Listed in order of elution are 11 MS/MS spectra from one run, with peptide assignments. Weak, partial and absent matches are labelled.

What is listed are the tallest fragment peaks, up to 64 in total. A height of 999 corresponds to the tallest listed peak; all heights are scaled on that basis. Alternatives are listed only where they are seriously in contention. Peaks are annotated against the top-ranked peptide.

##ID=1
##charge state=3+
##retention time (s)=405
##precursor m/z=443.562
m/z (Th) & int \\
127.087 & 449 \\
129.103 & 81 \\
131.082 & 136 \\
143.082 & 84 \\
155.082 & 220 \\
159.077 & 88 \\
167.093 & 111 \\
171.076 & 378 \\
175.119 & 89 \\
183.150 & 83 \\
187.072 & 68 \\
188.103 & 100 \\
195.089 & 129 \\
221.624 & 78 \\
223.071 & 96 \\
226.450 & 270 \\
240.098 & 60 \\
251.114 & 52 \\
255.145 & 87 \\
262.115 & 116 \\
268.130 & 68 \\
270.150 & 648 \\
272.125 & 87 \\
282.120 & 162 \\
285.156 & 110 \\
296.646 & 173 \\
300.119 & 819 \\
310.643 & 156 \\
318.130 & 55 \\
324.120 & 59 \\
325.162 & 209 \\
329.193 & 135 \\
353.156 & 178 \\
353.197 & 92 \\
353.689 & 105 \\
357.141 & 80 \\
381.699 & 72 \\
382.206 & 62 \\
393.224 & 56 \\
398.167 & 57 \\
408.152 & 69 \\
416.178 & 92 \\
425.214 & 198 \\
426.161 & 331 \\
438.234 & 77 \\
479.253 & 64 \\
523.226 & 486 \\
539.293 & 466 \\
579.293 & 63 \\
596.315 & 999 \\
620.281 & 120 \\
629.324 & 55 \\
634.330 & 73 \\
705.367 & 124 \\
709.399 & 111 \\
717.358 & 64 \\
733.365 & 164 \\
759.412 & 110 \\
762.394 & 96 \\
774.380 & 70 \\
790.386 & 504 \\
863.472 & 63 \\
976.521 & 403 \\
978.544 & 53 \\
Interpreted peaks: none
Proposed peptide: not identified

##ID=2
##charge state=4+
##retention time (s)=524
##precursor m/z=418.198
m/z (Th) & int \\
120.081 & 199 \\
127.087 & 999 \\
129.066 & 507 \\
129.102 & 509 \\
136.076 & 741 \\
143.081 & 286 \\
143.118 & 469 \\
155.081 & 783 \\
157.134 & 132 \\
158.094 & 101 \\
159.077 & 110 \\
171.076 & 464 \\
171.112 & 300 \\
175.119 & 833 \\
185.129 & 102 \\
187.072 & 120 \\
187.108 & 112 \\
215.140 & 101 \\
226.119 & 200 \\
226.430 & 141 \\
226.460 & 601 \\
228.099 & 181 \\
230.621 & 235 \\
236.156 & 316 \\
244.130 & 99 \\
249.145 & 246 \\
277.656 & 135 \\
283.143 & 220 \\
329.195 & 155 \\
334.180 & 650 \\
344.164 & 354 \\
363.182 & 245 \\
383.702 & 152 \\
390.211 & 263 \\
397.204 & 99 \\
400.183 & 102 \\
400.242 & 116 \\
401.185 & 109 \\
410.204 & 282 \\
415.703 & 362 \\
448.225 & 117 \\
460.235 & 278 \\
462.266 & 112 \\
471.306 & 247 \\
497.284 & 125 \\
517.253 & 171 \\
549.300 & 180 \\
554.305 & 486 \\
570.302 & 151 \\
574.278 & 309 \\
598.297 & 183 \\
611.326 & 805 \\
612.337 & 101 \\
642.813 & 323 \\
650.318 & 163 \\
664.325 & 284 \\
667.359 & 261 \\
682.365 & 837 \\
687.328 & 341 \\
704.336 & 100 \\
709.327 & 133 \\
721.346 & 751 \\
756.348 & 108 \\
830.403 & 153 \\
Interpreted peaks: 175.12 -> y1+; 363.18 -> y3+; 460.24 -> y4+; 230.62 -> y4++; 517.25 -> y5+; 574.28 -> y6+; 687.33 -> y7+; 344.16 -> y7++; 642.81 -> y13++; 129.07 -> b2+; 158.09 -> y1-NH3+
Proposed peptide: GAAGEP(+15.99)GRDGVP(+15.99)GGPGMR
Chance of being right: 0.35
Other candidates: something else (0.65)

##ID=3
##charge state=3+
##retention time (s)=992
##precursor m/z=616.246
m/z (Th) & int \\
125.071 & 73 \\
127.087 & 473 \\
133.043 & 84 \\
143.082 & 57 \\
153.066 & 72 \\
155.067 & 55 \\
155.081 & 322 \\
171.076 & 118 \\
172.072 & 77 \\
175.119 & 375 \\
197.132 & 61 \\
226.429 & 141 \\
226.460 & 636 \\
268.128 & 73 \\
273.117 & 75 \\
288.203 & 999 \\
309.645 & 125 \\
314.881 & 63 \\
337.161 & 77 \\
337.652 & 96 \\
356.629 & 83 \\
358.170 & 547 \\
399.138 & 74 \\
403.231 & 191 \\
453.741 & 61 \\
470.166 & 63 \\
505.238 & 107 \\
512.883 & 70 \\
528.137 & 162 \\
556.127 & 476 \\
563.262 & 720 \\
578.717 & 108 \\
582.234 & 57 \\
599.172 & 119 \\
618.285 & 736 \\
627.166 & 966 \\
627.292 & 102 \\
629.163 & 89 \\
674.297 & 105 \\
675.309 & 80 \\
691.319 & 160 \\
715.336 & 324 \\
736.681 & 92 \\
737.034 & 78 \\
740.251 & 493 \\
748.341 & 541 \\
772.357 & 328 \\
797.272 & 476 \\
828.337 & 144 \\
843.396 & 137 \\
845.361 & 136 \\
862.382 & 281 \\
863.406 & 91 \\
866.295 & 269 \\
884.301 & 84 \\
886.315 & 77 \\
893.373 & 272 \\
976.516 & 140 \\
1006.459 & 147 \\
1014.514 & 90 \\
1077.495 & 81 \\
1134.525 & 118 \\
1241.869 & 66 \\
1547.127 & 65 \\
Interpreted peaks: 175.12 -> y1+; 288.20 -> y2+; 403.23 -> y3+; 563.26 -> y4+; 691.32 -> y5+; 748.34 -> y6+; 862.38 -> y7+; 556.13 -> b4+; 627.17 -> b5+; 740.25 -> b6+; 797.27 -> b7+; 399.14 -> b7++; 884.30 -> b8+; 578.72 -> b11++; 674.30 -> y5-NH3+; 337.16 -> y5-H2O++; 337.65 -> y5-NH3++; 845.36 -> y7-NH3+; 866.30 -> b8-H2O+; 528.14 -> a4+; 599.17 -> a5+; 172.07 -> internal-NG; 273.12 -> internal-TNG; 133.04 -> immonium C(cam)
Proposed peptide: C(+39.99)DC(+57.02)HALGSTNGQC(+57.02)DIR
Chance of being right: 0.70
Other candidates: something else (0.30)

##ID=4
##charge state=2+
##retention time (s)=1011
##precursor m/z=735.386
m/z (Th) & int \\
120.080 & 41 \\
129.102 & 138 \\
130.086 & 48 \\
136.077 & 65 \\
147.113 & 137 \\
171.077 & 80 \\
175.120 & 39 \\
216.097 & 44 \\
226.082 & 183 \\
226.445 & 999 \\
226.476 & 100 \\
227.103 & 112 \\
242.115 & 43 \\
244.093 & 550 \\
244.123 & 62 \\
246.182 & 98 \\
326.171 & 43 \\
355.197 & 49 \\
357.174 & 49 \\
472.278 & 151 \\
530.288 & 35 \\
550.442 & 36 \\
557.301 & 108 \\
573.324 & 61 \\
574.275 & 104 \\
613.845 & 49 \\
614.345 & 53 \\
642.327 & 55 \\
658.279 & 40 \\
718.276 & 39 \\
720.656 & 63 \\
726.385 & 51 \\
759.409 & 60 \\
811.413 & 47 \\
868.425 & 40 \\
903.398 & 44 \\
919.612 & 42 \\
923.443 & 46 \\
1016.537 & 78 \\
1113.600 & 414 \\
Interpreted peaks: 147.11 -> y1+; 246.18 -> y2+; 472.28 -> y4+; 573.32 -> y5+; 759.41 -> y6+; 1016.54 -> y8+; 1113.60 -> y9+; 557.30 -> y9++; 613.85 -> y10++; 244.09 -> b2+; 357.17 -> b3+; 129.10 -> y1-H2O+; 130.09 -> y1-NH3+; 226.08 -> b2-H2O+; 216.10 -> a2+; 726.39 -> precursor-H2O++; 227.10 -> internal-PE; 326.17 -> internal-PEV; 355.20 -> internal-PEK; 642.33 -> internal-PEKWT; 614.35 -> y10++ isotope
Proposed peptide: ENIPEKWTPEVK
Chance of being right: 0.99
Share of listed intensity explained: 56%

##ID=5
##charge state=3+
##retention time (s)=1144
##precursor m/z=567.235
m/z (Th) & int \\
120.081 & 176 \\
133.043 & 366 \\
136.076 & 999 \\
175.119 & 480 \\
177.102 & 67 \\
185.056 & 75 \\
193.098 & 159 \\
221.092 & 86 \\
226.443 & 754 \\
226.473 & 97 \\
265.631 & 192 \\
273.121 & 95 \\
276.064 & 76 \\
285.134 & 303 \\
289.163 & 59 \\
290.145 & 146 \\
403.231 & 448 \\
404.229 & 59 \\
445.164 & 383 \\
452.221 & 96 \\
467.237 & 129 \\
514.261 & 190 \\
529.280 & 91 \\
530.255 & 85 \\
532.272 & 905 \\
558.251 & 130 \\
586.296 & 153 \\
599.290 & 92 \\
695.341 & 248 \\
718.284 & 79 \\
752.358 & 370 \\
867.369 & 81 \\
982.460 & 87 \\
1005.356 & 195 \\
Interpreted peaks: 175.12 -> y1+; 290.15 -> y2+; 403.23 -> y3+; 532.27 -> y4+; 695.34 -> y5+; 752.36 -> y6+; 867.37 -> y7+; 285.13 -> b2+; 445.16 -> b3+; 558.25 -> b4+; 718.28 -> b5+; 1005.36 -> b8+; 273.12 -> y2-NH3+; 514.26 -> y4-H2O+; 530.26 -> a4+; 193.10 -> internal-GY-CO; 221.09 -> internal-GY; 276.06 -> internal-C(+57.02)D; 120.08 -> immonium F; 133.04 -> immonium C(cam); 136.08 -> immonium Y
Proposed peptide: FHC(+57.02)IC(+57.02)DDGYELDR
Chance of being right: 0.99
Share of listed intensity explained: 75%

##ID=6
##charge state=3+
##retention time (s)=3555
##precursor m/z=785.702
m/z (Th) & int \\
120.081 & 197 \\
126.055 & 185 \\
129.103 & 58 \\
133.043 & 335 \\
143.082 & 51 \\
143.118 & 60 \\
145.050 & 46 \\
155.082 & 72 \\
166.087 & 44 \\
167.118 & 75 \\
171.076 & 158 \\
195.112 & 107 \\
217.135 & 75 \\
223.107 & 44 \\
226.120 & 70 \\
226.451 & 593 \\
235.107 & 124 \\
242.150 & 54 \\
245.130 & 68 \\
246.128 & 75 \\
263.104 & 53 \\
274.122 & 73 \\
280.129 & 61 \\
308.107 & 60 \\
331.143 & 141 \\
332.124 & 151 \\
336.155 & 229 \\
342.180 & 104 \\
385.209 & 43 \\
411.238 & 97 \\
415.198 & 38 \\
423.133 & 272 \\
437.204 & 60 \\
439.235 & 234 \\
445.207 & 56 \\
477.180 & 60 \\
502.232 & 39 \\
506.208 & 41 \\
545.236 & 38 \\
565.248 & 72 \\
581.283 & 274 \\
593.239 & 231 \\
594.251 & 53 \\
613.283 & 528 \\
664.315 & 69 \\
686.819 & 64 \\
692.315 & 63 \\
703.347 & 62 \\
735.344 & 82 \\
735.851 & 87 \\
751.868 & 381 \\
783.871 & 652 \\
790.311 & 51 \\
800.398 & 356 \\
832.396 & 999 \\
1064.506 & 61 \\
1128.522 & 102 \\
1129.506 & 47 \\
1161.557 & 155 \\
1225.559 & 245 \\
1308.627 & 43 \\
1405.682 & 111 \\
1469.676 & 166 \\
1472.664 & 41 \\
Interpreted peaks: 790.31 -> y7+; 1225.56 -> y11+; 613.28 -> y11++; 686.82 -> y12++; 1469.68 -> y13+; 735.34 -> y13++; 783.87 -> y14++; 832.40 -> y15++; 263.10 -> b2+; 423.13 -> b3+; 593.24 -> b5+; 692.32 -> b6+; 1064.51 -> y10-CH4SO+; 1161.56 -> y11-CH4SO+; 581.28 -> y11-CH4SO++; 1308.63 -> y12-CH4SO+; 1405.68 -> y13-CH4SO+; 703.35 -> y13-CH4SO++; 751.87 -> y14-CH4SO++; 800.40 -> y15-CH4SO++; 235.11 -> a2+; 565.25 -> a5+; 664.32 -> a6+; 167.12 -> internal-PP-CO; 195.11 -> internal-PP; 217.14 -> internal-PF-CO; 242.15 -> internal-IQ; 245.13 -> internal-PF; 246.13 -> internal-C(+57.02)L-CO; 274.12 -> internal-C(+57.02)L; 308.11 -> internal-FC(+57.02); 331.14 -> internal-C(+57.02)LG; 342.18 -> internal-PPF; 439.24 -> internal-PPPF; 120.08 -> immonium F; 133.04 -> immonium C(cam); 735.85 -> y13++ isotope
Proposed peptide: DFC(+57.02)LGVPPPFPPIQGC(+57.02)M(+15.99)HGGR
Chance of being right: 0.95
Share of listed intensity explained: 73%

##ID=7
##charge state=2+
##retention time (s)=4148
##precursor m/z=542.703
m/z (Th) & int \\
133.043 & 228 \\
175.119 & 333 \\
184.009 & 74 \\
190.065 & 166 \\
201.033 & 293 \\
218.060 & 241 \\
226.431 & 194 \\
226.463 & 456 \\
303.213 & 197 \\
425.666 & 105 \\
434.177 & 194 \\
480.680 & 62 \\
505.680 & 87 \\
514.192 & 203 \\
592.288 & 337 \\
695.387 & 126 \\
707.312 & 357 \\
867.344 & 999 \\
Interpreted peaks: 175.12 -> y1+; 303.21 -> y2+; 592.29 -> y4+; 707.31 -> y5+; 867.34 -> y6+; 434.18 -> y6++; 514.19 -> y7++; 218.06 -> b2+; 425.67 -> y6-NH3++; 505.68 -> y7-NH3++; 190.07 -> a2+; 133.04 -> immonium C(cam)
Proposed peptide: GC(+57.02)C(+57.02)DC(+57.02)EKR
Chance of being right: 0.99
Share of listed intensity explained: 74%

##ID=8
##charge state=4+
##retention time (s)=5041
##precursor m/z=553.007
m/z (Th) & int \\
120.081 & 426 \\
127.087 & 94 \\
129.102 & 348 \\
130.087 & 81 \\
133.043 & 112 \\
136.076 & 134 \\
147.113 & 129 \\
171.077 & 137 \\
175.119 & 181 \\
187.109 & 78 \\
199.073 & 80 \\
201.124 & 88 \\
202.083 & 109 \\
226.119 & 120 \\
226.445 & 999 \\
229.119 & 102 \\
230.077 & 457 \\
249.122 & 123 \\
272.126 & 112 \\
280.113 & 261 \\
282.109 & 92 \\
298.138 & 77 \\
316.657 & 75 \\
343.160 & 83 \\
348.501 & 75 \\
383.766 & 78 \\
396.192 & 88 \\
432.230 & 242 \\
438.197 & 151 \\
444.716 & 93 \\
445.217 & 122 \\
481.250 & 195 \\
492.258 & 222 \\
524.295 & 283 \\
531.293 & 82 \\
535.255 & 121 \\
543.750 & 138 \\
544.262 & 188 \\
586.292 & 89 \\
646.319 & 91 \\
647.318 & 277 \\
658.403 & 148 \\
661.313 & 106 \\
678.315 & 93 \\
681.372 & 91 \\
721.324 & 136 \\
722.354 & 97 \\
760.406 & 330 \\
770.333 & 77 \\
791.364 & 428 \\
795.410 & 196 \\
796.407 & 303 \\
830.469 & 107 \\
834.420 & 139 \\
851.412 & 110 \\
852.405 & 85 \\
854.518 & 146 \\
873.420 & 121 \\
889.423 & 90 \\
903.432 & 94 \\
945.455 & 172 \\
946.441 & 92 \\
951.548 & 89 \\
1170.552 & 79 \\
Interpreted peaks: 175.12 -> y1+; 492.26 -> y4+; 678.32 -> y6+; 791.36 -> y7+; 396.19 -> y7++; 444.72 -> y8++; 945.46 -> y9+; 1170.55 -> y11+; 481.25 -> b5+; 722.35 -> b8+; 851.41 -> b9+; 661.31 -> b14++; 535.26 -> b6-NH3+; 647.32 -> b7-H2O+; 120.08 -> immonium F
Proposed peptide: RGPP(+15.99)GAP(+15.99)GEMGPQGPP(+15.99)GEP(+15.99)GFR
Chance of being right: 0.35
Other candidates: something else (0.65)

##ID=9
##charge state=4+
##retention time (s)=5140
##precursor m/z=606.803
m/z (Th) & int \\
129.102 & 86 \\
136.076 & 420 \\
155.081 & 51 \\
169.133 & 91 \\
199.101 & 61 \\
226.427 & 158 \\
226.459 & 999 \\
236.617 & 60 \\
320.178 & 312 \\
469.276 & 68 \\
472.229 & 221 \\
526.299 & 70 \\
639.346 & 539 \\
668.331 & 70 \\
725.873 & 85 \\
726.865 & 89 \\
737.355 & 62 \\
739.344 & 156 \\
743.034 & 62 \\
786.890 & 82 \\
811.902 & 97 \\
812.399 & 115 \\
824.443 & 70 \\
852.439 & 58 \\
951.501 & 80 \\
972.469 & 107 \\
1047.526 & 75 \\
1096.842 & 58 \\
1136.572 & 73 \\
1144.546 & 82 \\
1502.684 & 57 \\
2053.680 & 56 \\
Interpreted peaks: none
Proposed peptide: not identified

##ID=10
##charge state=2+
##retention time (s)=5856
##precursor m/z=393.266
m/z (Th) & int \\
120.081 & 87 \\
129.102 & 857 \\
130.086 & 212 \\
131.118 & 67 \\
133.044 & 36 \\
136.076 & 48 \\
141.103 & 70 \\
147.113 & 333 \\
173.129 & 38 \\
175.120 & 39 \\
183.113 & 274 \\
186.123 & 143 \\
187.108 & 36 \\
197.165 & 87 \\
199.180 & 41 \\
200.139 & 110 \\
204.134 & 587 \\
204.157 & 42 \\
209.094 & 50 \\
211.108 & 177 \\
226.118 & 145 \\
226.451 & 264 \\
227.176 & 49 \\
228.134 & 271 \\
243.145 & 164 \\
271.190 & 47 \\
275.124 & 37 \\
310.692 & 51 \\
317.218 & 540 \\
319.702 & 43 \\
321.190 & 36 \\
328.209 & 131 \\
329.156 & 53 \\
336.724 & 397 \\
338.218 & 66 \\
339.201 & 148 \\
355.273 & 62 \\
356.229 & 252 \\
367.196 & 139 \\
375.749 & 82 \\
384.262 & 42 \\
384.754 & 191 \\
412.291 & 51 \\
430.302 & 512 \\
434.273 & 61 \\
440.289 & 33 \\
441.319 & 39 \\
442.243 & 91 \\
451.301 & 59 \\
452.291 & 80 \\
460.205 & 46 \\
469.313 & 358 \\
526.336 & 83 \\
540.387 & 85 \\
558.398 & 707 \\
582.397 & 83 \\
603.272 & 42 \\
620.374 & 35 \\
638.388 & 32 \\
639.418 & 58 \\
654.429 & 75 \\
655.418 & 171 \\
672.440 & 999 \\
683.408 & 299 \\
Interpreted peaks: 147.11 -> y1+; 204.13 -> y2+; 317.22 -> y3+; 430.30 -> y4+; 558.40 -> y5+; 672.44 -> y6+; 336.72 -> y6++; 228.13 -> b2+; 356.23 -> b3+; 469.31 -> b4+; 582.40 -> b5+; 639.42 -> b6+; 129.10 -> y1-H2O+; 130.09 -> y1-NH3+; 186.12 -> y2-H2O+; 187.11 -> y2-NH3+; 412.29 -> y4-H2O+; 271.19 -> y5-NH3++; 655.42 -> y6-NH3+; 328.21 -> y6-NH3++; 211.11 -> b2-NH3+; 338.22 -> b3-H2O+; 339.20 -> b3-NH3+; 451.30 -> b4-H2O+; 452.29 -> b4-NH3+; 200.14 -> a2+; 441.32 -> a4+; 384.26 -> precursor-H2O++; 384.75 -> precursor-NH3++; 199.18 -> internal-LL-CO; 227.18 -> internal-LL; 243.15 -> internal-NK; 355.27 -> internal-KLL
Proposed peptide: LNKLLGK
Chance of being right: 0.99
Share of listed intensity explained: 76%

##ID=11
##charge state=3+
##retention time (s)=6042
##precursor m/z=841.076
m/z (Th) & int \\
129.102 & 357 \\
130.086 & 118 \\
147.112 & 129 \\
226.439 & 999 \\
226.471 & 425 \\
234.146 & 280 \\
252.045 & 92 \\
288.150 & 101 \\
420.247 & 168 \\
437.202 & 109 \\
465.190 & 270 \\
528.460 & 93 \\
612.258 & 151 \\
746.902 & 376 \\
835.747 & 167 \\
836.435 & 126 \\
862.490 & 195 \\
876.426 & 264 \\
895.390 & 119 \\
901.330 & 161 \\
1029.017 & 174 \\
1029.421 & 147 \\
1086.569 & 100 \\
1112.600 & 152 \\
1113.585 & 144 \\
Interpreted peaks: 147.11 -> y1+; 234.15 -> y2+; 420.25 -> y4+; 862.49 -> y8+; 1112.60 -> y10+; 746.90 -> y14++; 1029.02 -> y18++; 465.19 -> b4+; 612.26 -> b5+; 901.33 -> b7+; 1029.42 -> b8+; 129.10 -> y1-H2O+; 130.09 -> y1-NH3+; 437.20 -> internal-SVSY
Proposed peptide: C(+39.99)IAHFC(+57.02)EKPPSVSYSILESVSK
Chance of being right: 0.35
Other candidates: something else (0.65)

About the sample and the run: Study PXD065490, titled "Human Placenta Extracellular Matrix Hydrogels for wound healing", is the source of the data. Taxonomy: Homo sapiens. Experimental condition: material: decellularized placental extracellular matrix. The digestion used trypsin. The instrument in this experiment was Orbitrap Exploris 480.